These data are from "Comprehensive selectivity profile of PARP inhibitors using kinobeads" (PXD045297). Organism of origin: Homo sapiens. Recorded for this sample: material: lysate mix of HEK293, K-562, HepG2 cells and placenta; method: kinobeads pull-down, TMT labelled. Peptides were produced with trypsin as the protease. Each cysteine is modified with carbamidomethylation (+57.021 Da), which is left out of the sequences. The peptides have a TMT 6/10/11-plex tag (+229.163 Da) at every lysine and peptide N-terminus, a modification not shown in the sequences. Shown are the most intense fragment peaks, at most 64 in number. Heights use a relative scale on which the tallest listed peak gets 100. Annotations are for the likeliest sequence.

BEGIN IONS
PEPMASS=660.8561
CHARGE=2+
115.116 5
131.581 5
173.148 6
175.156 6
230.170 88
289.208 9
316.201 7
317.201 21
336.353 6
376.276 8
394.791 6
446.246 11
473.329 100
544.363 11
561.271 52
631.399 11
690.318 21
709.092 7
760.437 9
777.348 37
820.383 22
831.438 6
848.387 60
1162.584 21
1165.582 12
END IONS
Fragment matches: 230.170 is whole tag | 289.208 is a1 | 316.201 is y4^2 | 317.201 is b1 | 376.276 is y1 | 446.246 is b2 | 473.329 is y2 | 544.363 is y3 | 561.271 is b3 | 631.399 is y4 | 690.318 is b4 | 760.437 is y5 | 777.348 is b5 | 848.387 is b6
ID: SEDESAPK (confidence 0.99)
Mods: only the fixed ones
Molecular formula: C50[13C]8H95N11[15N]2O21
Error: +0.1 ppm
Matched intensity: 81%
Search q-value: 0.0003
Source protein: cAMP and cAMP-inhibited cGMP 3',5'-cyclic phosphodiesterase 10A (PDE10A, Q9Y233)
Order not fixed by the main ion series: none